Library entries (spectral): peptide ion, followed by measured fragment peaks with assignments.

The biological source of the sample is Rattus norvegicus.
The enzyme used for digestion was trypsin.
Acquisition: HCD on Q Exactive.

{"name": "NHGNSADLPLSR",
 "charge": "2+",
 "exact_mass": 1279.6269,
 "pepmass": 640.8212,
 "mass_to_charge": [1029.531, 252.109, 585.373, 235.082, 472.288, 623.800, 1031.524, 972.511, 615.290, 623.302, 614.790, 584.805, 583.802, 858.461, 632.810, 632.308, 175.119, 309.130, 357.213, 633.295, 588.789, 700.394, 207.087, 771.439, 166.061, 455.263, 224.114, 719.373, 292.104, 1012.503, 696.268, 952.409, 766.342, 661.234, 679.242, 211.144, 644.200, 638.290, 183.150, 406.150, 575.800, 1011.525, 580.285, 955.488, 285.135, 195.088, 423.172, 291.120, 190.061, 809.357, 631.809, 602.304, 662.219, 575.288, 524.246, 179.093, 935.338, 147.076, 225.098, 227.066, 253.089, 361.180, 810.346, 245.123],
 "RelativeIntensity": [100, 87, 79, 69, 37, 32, 31, 30, 28, 27, 23, 23, 21, 21, 20, 18, 16, 16, 15, 15, 13, 13, 13, 12, 12, 11, 11, 11, 11, 10, 9, 9, 9, 8, 8, 7, 7, 7, 7, 4, 4, 4, 4, 4, 4, 4, 4, 4, 3, 3, 3, 3, 3, 3, 3, 3, 3, 3, 3, 3, 3, 3, 3, 3],
 "ann": ["y10", "b2", "y5", "b2-NH3", "y4", "", "", "y9", "", "", "", "", "y11++", "y8", "prec-NH3++ iso1", "prec-NH3++", "y1", "b3", "", "", "", "y6", "", "y7", "", "y4-NH3", "a2", "", "b3-NH3", "y10-NH3", "b7", "", "", "", "b7-NH3", "internal LP", "", "", "internal LP-CO", "b4-NH3", "", "y10-H2O", "", "y9-NH3", "", "internal HG", "b4", "b6++", "", "b8", "prec-H2O++", "", "", "y11-NH3++", "", "", "", "", "", "", "", "", "", "y2-NH3"]}
Assignment confidence: almost certain, 99%

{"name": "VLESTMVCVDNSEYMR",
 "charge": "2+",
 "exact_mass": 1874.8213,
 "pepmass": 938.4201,
 "mass_to_charge": [839.395, 1116.441, 1215.512, 1146.547, 1242.667, 1347.563, 1346.551, 185.164, 213.159, 799.334, 1580.745, 1320.615, 914.369, 1535.663, 1534.660, 1233.586, 331.209, 1013.436, 640.811, 1581.715, 790.858, 1447.576, 175.119, 1217.503, 786.842, 792.399, 200.139, 1483.676, 469.219, 1665.683, 1663.656, 532.239, 342.202, 830.884, 358.175, 571.269, 355.159, 1135.596, 243.134, 559.318, 778.336, 233.127, 825.443, 778.857, 302.116, 645.331, 445.207, 147.112, 494.261, 512.270, 261.124, 228.134, 1196.567, 685.297, 232.140, 1100.439, 185.091, 617.294, 779.370, 722.794, 786.370, 548.238, 921.435, 201.123],
 "RelativeIntensity": [100, 36, 25, 21, 21, 15, 13, 13, 13, 12, 12, 10, 10, 9, 9, 9, 8, 8, 7, 7, 7, 7, 7, 7, 5, 5, 5, 4, 4, 4, 4, 4, 4, 4, 4, 4, 4, 4, 4, 3, 3, 3, 2, 2, 2, 2, 2, 2, 2, 2, 2, 2, 2, 2, 2, 2, 2, 2, 1, 1, 1, 1, 1, 1],
 "ann": ["", "y9", "y10", "", "", "y11 iso1", "y11", "a2", "b2", "y6", "", "", "y7", "", "", "", "", "y8", "", "", "", "", "y1", "", "", "", "", "", "y3", "", "y14", "", "b3", "", "", "", "", "", "", "", "", "", "", "", "", "", "", "", "", "b5-H2O", "", "", "", "y5", "", "", "", "", "", "", "", "", "", ""]}
Assignment confidence: almost certain, 99%

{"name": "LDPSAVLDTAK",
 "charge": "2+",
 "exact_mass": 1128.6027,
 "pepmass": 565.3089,
 "mass_to_charge": [804.445, 451.253, 717.414, 901.498, 646.375, 201.123, 547.309, 319.197, 229.118, 185.092, 434.224, 157.097, 183.113, 866.450, 256.128, 583.305, 147.113, 238.118, 658.385, 786.438, 355.197, 814.421, 175.119, 945.406, 235.144, 167.082, 159.076, 900.510, 159.092, 327.202, 771.469, 543.361, 187.071, 157.134, 288.202, 218.150, 173.129, 806.439, 1016.513, 258.145, 715.438, 816.358, 508.725, 386.213, 330.165, 171.112, 215.139, 358.160, 217.081, 1029.550, 442.244, 883.484, 230.117, 468.283, 1017.529, 472.326, 499.301, 957.360, 199.180, 796.416, 745.325, 985.359, 170.060, 617.229],
 "RelativeIntensity": [100, 78, 61, 58, 40, 37, 34, 31, 31, 28, 20, 19, 18, 18, 16, 15, 14, 14, 14, 12, 12, 11, 11, 10, 10, 10, 10, 10, 9, 9, 9, 8, 8, 8, 7, 7, 7, 7, 6, 6, 6, 6, 4, 4, 4, 3, 3, 3, 3, 3, 3, 3, 3, 3, 3, 3, 3, 3, 3, 3, 3, 3, 2, 2],
 "ann": ["y8", "y9++", "y7", "y9", "y6", "a2", "y5", "y3", "b2", "internal PS", "y4", "internal PS-CO", "", "", "internal PSA", "b6", "y1", "internal PSA-H2O", "", "y8-H2O", "internal PSAV", "", "", "", "", "internal PS-H2O", "internal SA", "", "", "", "", "", "", "", "", "y2", "", "", "", "internal SAV", "", "", "", "", "internal LDT", "internal AV", "", "", "internal DT", "", "y9-H2O++", "y9-H2O", "", "internal PSAVL", "", "", "", "", "", "", "", "", "", ""]}
Assignment confidence: almost certain, 99%

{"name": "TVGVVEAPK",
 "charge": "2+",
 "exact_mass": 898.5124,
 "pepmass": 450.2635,
 "mass_to_charge": [173.128, 699.401, 244.165, 201.123, 315.202, 543.314, 357.175, 456.244, 258.145, 256.165, 229.118, 385.207, 444.244, 226.154, 147.112, 428.250, 300.155, 642.377, 530.332, 417.245, 155.118, 329.180, 641.363, 339.166, 657.402, 768.339, 157.097, 357.212, 173.116, 798.466, 643.390, 411.223, 327.202, 600.384, 311.170, 211.143, 218.150],
 "RelativeIntensity": [100, 60, 36, 15, 14, 12, 7, 6, 6, 6, 6, 6, 5, 5, 5, 5, 4, 3, 3, 3, 3, 2, 2, 2, 2, 2, 2, 2, 2, 1, 1, 1, 1, 1, 1, 1, 1],
 "ann": ["a2", "y7", "y2", "b2", "y3", "y5", "", "", "b3", "internal VGV", "internal VE", "internal GVVE", "y4", "y2-H2O", "y1", "", "internal VEA", "y6", "", "", "", "", "", "", "", "", "internal VG", "b4", "", "y8", "", "", "", "", "", "", ""]}
Assignment confidence: almost certain, 99%

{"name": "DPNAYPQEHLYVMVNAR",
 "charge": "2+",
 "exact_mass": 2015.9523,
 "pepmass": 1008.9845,
 "mass_to_charge": [1456.737, 398.167, 729.374, 728.871, 852.440, 327.129, 1102.580, 965.522, 561.229, 283.140, 951.971, 1620.805, 590.307, 1619.801, 533.235, 212.103, 1231.621, 810.905, 370.172, 689.377, 355.160, 951.472, 768.370, 226.119, 159.092, 213.087, 516.208, 1439.705, 810.402, 605.309, 309.119, 1621.788, 1359.688, 492.221, 360.199, 380.154, 381.138, 867.438, 459.269, 1360.669, 1440.730, 418.209, 446.208, 175.120, 1233.605, 1691.829, 1692.858, 998.475, 846.422, 326.146, 711.353, 1000.474, 158.093, 343.172, 161.864, 403.173, 903.440, 577.307, 1097.541, 606.303, 186.088, 544.204, 185.092, 161.976],
 "RelativeIntensity": [100, 51, 31, 30, 25, 22, 20, 16, 15, 14, 14, 14, 13, 12, 11, 11, 10, 10, 9, 9, 8, 7, 7, 6, 6, 6, 6, 6, 6, 6, 6, 6, 6, 5, 5, 5, 5, 5, 5, 5, 4, 4, 4, 4, 4, 4, 3, 3, 3, 3, 3, 3, 3, 3, 3, 3, 3, 3, 3, 3, 3, 3, 2, 2],
 "ann": ["y12", "b4", "y12++ iso1", "y12++", "y7", "b3", "y9", "y8", "b5", "internal PNA", "y16++ iso1", "y13 iso1", "y5", "y13", "a5", "internal PN", "y10", "y13++ iso1", "a4", "y6", "internal PQE", "y16++", "internal PQEHLY", "internal PQ", "", "b2", "", "y12-NH3", "y13++", "", "b3-H2O", "", "y11", "internal PQEH", "y3", "b4-H2O", "b4-NH3", "", "y4", "", "", "", "", "y1", "", "", "", "", "", "", "", "prec-NH3++", "y1-NH3", "y3-NH3", "", "", "", "", "", "", "internal NA", "b5-NH3", "a2", ""]}
Assignment confidence: almost certain, 99%